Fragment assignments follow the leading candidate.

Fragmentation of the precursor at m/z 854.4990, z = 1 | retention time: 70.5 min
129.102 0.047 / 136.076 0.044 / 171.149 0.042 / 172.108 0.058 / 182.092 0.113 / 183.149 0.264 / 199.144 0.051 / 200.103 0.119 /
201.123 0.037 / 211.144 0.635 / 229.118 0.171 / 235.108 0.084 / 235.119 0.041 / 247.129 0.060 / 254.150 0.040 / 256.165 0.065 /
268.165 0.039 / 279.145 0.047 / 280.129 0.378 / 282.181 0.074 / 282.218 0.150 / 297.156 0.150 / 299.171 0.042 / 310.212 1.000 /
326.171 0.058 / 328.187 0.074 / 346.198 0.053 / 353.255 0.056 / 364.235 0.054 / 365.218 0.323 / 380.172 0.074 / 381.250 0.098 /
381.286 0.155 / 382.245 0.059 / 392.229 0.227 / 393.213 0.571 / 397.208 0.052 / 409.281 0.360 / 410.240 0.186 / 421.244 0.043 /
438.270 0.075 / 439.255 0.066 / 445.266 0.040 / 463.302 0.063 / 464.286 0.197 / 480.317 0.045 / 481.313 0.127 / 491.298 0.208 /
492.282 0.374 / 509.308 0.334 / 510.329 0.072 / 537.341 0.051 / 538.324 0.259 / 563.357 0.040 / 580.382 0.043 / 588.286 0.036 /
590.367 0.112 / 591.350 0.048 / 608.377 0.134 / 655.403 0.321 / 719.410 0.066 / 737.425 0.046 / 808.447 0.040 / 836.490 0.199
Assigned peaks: y2 = 247.129, y3 = 346.198, y4 = 445.266, y6 = 655.403, b2 = 200.103, b3 = 297.156, b4 = 410.240, b5 = 509.308, b6 = 608.377, b7 = 737.425, y2-H2O = 229.118, y3-H2O = 328.187, b4-H2O = 392.229, b4-NH3 = 393.213, b5-H2O = 491.298, b5-NH3 = 492.282, b6-H2O = 590.367, b6-NH3 = 591.350, b7-H2O = 719.410, a2 = 172.108, a4 = 382.245, a5 = 481.313, a6 = 580.382, parent-H2O = 836.490, int(APL) = 282.181, int(PLV) = 310.212, int(APLV) = 381.250, int(PLVV) = 409.281, int(PLVVE) = 538.324
Interpretation: QAPLVVEV [99%]
Chemical formula: C39H67N9O12; Cleavages seen: 6 of 7; From protein: Basement membrane-specific heparan sulfate proteoglycan core protein (HSPG2, P98160); Residues: 1674-1681; Species: Homo sapiens; Precursor neutral mass: 853.492 Da; Order not shown by the fragments: Q1-A2

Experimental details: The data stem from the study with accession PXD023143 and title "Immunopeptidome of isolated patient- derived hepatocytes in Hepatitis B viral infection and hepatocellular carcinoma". The sample was sourced from Homo sapiens. The sample: extract: HLA-I bound peptides (immunoprecipitation). Which protease was used? None; the peptides were measured undigested. Setup: Orbitrap Fusion Lumos, HCD.